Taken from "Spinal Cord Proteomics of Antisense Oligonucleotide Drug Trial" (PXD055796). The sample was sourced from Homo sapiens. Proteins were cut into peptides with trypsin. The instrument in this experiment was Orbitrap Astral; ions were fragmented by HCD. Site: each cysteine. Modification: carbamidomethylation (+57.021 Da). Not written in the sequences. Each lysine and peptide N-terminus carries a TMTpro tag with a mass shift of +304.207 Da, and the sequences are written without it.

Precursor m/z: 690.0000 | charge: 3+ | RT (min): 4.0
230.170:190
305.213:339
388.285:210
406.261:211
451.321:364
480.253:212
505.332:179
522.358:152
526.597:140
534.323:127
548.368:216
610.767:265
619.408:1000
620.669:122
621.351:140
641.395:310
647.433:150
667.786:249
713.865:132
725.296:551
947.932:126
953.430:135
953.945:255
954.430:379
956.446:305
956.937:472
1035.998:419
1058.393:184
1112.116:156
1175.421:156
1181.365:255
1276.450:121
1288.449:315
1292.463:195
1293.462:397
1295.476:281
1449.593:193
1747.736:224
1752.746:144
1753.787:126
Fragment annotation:
451.32  y1
522.36  y2
619.41  y3
406.26  b1
534.32  b2
621.35  b3
1449.59  b10
505.33  y2-NH3
305.21  intact tag
Best hit: TQSPCFGDDDPAK, carrying a sodium ion in place of a proton (+21.982 Da) at an undetermined site
Confidence in the match: 0.90
Protein's organism: Homo sapiens; Observed mass: 2066.978 Da